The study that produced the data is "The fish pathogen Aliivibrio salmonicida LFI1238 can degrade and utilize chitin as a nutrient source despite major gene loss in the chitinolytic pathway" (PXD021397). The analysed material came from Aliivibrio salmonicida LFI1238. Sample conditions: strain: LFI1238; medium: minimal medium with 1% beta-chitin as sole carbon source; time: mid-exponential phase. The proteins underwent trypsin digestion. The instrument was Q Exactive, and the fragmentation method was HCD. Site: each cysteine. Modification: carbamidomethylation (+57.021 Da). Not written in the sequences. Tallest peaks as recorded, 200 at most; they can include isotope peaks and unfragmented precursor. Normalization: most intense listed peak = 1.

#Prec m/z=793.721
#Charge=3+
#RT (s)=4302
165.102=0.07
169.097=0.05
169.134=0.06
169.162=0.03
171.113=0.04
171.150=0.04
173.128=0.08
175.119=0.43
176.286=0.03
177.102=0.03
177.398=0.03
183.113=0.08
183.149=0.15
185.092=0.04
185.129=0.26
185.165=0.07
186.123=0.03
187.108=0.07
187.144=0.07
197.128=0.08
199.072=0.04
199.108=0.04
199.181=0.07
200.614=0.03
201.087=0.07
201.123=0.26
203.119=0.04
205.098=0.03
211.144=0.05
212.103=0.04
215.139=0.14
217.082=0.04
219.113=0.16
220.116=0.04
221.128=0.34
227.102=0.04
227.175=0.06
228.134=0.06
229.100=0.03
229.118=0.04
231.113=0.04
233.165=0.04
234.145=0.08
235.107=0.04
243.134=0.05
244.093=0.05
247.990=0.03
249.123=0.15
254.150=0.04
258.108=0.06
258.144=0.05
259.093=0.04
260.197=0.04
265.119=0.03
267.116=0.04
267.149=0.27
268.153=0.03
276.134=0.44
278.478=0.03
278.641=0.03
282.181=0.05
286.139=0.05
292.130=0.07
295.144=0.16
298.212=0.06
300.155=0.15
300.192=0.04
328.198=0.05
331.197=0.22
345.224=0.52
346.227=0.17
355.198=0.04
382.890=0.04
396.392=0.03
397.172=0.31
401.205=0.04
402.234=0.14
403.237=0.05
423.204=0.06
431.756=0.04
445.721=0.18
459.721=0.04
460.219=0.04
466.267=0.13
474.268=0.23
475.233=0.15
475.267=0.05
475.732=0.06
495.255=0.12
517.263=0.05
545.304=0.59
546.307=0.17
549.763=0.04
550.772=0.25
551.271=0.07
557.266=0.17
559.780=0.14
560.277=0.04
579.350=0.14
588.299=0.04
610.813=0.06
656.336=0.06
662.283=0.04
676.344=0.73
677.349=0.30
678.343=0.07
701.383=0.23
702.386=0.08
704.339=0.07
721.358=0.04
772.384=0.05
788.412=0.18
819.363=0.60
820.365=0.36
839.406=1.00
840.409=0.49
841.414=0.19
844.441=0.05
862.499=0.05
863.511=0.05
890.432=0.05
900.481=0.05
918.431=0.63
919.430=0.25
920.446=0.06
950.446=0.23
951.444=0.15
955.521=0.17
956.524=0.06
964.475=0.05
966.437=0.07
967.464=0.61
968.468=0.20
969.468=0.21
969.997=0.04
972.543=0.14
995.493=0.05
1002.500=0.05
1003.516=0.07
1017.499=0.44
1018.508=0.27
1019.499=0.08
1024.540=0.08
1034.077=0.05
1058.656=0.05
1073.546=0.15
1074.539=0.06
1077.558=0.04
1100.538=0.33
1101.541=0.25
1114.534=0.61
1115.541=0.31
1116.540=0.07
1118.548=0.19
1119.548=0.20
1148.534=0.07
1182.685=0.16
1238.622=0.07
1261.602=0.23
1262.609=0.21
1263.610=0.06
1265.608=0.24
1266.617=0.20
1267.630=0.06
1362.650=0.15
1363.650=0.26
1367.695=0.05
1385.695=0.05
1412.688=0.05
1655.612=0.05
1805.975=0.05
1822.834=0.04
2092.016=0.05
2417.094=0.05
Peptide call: FDGRVEDVVTFFQYMAEGLR
How sure: confident
Mods: none; Theoretical neutral mass: 2378.1365 Da; Explained intensity: 67%; Backbone bonds with an ion: 13 of 19; From protein: Glutamate synthase [NADPH] large chain (gltB, B6EKZ4); Residues: 1159-1178; Precursor neutral mass: 2378.141 Da
Fragment matches: 171.11 is int. GL, 173.13 is int. VT-CO, 175.12 is y1, 183.11 is int. VT-H2O, 201.09 is int. AE, 201.12 is int. VT, 221.13 is int. TF-CO, 229.12 is int. VE, 231.11 is int. TF-H2O, 235.11 is a2, 249.12 is int. TF, 258.11 is int. AEG, 267.15 is int. FF-CO, 268.15 is int. FF-CO iso1, 276.13 is int. FQ, 282.18 is int. VVT-H2O, 292.13 is a3, 295.14 is int. FF, 300.16 is int. EGL, 300.19 is int. VVT, 328.20 is y3-NH3, 345.22 is y3, 346.23 is y3 iso1, 423.20 is int. FFQ, 459.72 is b8^2, 460.22 is b8^2 iso1, 474.27 is y4, 475.23 is y8-H2O^2, 475.27 is y4 iso1, 475.73 is y8-H2O^2 iso1, 545.30 is y5, 546.31 is y5 iso1, 550.77 is b10-H2O^2, 551.27 is b10-H2O^2 iso1, 559.78 is b10^2, 560.28 is b10^2 iso1, 676.34 is y6, 677.35 is y6 iso1, 704.34 is b6, 772.38 is y13-NH3^2, 819.36 is b7, 820.37 is b7 iso1, 839.41 is y7, 840.41 is y7 iso1, 841.41 is y7 iso2, 890.43 is a8, 918.43 is b8, 919.43 is b8 iso1, 950.45 is y8-NH3, 951.44 is y8-NH3 iso1, 967.46 is y8, 968.47 is y8 iso1, 969.47 is y8 iso2, 1017.50 is b9, 1018.51 is b9 iso1, 1100.54 is b10-H2O, 1101.54 is b10-H2O iso1, 1114.53 is y9, 1115.54 is y9 iso1, 1116.54 is y9 iso2, 1118.55 is b10, 1119.55 is b10 iso1, 1261.60 is y10, 1262.61 is y10 iso1, 1263.61 is y10 iso2, 1265.61 is b11, 1266.62 is b11 iso1, 1267.63 is b11 iso2, 1362.65 is y11, 1412.69 is b12